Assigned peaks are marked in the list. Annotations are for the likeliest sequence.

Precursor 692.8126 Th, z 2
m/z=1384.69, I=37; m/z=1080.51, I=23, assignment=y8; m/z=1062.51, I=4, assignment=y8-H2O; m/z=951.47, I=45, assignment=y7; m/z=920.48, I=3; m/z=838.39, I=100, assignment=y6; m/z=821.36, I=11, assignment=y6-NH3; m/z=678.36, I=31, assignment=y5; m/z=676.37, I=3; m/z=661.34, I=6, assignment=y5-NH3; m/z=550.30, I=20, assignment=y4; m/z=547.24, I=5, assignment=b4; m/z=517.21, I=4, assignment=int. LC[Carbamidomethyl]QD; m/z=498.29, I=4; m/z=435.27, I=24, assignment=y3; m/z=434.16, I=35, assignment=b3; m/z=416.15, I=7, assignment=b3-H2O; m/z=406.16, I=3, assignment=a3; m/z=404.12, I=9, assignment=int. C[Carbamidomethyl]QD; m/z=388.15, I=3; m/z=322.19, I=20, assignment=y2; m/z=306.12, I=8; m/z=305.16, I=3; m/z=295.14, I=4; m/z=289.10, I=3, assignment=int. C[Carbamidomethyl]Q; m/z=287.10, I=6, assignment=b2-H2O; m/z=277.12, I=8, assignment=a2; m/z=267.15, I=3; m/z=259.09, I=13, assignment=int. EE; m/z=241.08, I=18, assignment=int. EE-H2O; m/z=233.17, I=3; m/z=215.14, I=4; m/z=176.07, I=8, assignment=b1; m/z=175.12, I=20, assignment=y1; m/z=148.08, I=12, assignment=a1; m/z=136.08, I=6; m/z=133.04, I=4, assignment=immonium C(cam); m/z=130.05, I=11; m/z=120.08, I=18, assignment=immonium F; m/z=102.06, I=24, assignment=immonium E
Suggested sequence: [Formyl]-FEELC[Carbamidomethyl]QDLFR [good, 85%]
Molecular formula: C61H89N15O20S
Theoretical neutral mass: 1383.6129 Da
Precursor mass error: -1.6 ppm
Bonds covered: 9 of 9
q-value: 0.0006
Protein match: Heat shock protein 70 (SMACR_08900, A0A8S8ZGZ7)
Residues: 300-309
Neutral mass: 1383.611 Da
Order not shown by the fragments: none

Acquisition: Biological source: Sordaria macrospora. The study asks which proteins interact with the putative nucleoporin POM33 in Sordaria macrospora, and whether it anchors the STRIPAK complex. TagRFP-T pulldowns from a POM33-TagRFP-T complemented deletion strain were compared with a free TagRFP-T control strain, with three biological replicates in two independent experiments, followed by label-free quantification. The sample was digested using trypsin. The data come from Q Exactive HF. Fragment m/z values are singly charged equivalents where a charge could be assigned, and as recorded otherwise.